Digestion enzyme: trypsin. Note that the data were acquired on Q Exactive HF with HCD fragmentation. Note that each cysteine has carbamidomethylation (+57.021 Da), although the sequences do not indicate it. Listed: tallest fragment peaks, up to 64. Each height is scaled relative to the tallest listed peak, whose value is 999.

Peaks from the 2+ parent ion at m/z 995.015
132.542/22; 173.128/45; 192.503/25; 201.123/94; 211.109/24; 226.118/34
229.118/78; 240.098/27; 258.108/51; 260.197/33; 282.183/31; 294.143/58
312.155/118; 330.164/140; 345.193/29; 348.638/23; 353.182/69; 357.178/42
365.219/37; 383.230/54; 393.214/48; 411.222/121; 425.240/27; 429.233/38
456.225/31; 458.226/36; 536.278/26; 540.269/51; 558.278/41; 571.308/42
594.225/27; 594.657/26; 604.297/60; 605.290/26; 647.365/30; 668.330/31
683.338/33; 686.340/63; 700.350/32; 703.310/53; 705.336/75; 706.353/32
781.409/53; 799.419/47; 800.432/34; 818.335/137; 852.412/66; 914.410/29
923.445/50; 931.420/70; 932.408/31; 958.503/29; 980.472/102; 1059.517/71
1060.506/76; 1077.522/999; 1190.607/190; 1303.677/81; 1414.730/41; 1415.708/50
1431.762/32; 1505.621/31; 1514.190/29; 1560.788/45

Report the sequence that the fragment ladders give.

The precursor is at m/z 995.015, its charge is 2+, and its neutral mass is 1988.015 Da.

y series | from C-terminus | start H2O + H+ (19.018):
y2 260.197: +241.179 = a mass that would fit K + L/I
y ion 604.297: +344.100 = an unresolved gap
y ion 705.336: +101.039 = T
y ion 852.412: +147.076 = F
y ion 923.445: +71.033 = A
y ion 980.472: +57.027 = G
y ion 1077.522: +97.050 = P
y ion 1190.607: +113.085 = L/I
y ion 1303.677: +113.070 = L/I
y ion 1560.788: +257.111 = a mass that would fit A + W, or E + Q
From the final y ion to the full peptide (MH+): 428.23 = an unresolved gap

From the N-terminus, the b series, with one proton (1.007) as its origin:
b2 229.118: +228.111 = a mass that would fit D + L/I, or E + V, or M + P
b3 330.164: +101.046 = T
b4 429.233: +99.069 = V
b5 558.278: +129.045 = E
b6 686.340: +128.062 = Q
b7 799.419: +113.079 = L/I

What the steps support is <gap 228.111>TVEQLLPGAFT<gap 344.100><gap 241.179>; they leave the rest open. Leu and Ile weigh the same, so both are written L.

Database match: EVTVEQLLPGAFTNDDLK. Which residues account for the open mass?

228.111 Da is EV, whose residues add up to 228.111.
344.100 Da is NDD, whose residues add up to 344.097.
241.179 Da is LK, whose residues add up to 241.179.
The peptide's calculated mass is 1988.010 Da.

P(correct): 99%
Matched peaks: 201.12 -> a2 | 211.11 -> b2-H2O | 226.12 -> internal PGA | 229.12 -> b2 | 240.10 -> internal EQ-H2O | 258.11 -> internal EQ | 260.20 -> y2 | 312.16 -> b3-H2O | 330.16 -> b3 | 357.18 -> internal VEQ | 411.22 -> b4-H2O | 429.23 -> b4 | 458.23 -> internal TVEQ | 540.27 -> b5-H2O | 558.28 -> b5 | 604.30 -> y5 | 668.33 -> b6-H2O | 686.34 -> b6 | 705.34 -> y6 | 781.41 -> b7-H2O | 799.42 -> b7 | 852.41 -> y7 | 923.45 -> y8 | 980.47 -> y9 | 1059.52 -> y10-H2O | 1060.51 -> y10-NH3 | 1077.52 -> y10 | 1190.61 -> y11 | 1303.68 -> y12 | 1414.73 -> y13-NH3 | 1431.76 -> y13 | 1560.79 -> y14